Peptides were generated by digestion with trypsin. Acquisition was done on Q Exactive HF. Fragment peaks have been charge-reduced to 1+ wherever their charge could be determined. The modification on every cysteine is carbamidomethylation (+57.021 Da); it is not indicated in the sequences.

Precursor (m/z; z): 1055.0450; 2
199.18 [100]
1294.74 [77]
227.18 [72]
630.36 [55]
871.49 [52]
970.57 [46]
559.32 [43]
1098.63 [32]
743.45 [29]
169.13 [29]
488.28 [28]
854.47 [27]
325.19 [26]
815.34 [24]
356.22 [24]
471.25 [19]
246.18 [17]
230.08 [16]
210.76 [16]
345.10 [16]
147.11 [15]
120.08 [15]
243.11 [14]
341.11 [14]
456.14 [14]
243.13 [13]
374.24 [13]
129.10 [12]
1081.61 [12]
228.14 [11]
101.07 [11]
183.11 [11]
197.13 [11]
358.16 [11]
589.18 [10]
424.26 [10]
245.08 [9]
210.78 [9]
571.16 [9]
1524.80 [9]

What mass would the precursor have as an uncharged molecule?
2108.075 Da = 2 × (m/z − 1.00728).

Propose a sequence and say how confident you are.
LLEDNDDPVQVQLAANQVK
Confidence in the match: 99%

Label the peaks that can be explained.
[(101.07, "Imm-Q"), (129.10, "y1-H2O"), (147.11, "y1"), (169.13, "int. PV-CO"), (197.13, "int. PV"), (199.18, "a2"), (227.18, "b2"), (228.14, "int. VQ"), (230.08, "int. DN"), (243.11, "int. NQ"), (243.13, "int. LE"), (245.08, "int. ED"), (246.18, "y2"), (325.19, "int. PVQ"), (345.10, "int. DND"), (356.22, "b3"), (358.16, "int. LED"), (374.24, "y3"), (424.26, "int. PVQV"), (471.25, "b4"), (488.28, "y4"), (559.32, "y5"), (630.36, "y6"), (743.45, "y7"), (815.34, "b7"), (854.47, "y8-NH3"), (871.49, "y8"), (970.57, "y9"), (1081.61, "y10-NH3"), (1098.63, "y10"), (1294.74, "y12"), (1524.80, "y14")]

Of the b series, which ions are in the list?
b2, b3, b4 and b7.